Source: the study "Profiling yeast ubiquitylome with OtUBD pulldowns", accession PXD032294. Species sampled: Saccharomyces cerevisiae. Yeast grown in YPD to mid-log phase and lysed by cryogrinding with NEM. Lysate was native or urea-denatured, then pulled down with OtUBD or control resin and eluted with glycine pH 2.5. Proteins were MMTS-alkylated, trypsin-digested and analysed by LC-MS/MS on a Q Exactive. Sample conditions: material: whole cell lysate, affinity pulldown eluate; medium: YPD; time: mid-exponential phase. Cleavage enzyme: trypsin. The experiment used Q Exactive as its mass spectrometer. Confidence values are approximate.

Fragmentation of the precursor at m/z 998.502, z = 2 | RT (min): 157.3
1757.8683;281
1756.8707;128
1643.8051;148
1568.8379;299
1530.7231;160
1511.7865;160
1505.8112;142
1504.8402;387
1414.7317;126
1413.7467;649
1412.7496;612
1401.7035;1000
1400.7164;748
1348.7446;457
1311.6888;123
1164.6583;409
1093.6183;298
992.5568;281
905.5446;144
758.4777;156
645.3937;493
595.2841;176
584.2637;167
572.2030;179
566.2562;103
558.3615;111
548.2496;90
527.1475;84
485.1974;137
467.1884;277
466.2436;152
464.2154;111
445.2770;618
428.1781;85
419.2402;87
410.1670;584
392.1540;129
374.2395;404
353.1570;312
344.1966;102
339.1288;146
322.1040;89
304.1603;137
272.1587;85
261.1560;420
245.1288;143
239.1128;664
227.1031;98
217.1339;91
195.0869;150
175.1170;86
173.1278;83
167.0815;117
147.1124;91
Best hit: DGPSAGVTM(ox)ATSFLSLALNK
Probability correct: 0.99
Runners-up: nothing close
Chemical formula: C86H142N22O30S
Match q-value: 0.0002
Protein's organism: Saccharomyces cerevisiae
Explained peaks: y1 (147.1124), y2 (261.1560), int. SLA (272.1587), b4-H2O (339.1288), y3 (374.2395), b5-H2O (410.1670), b5 (428.1781), y4 (445.2770), b6-H2O (467.1884), b6 (485.1974), y5 (558.3615), b7-H2O (566.2562), b7 (584.2637), y6 (645.3937), y7 (758.4777), y8 (905.5446), y10 (1093.6183), y11 (1164.6583), y12 (1311.6888), y13-CH4SO (1348.7446), y13 (1412.7496), y13 13C (1413.7467), y15-CH4SO (1504.8402), y15 (1568.8379)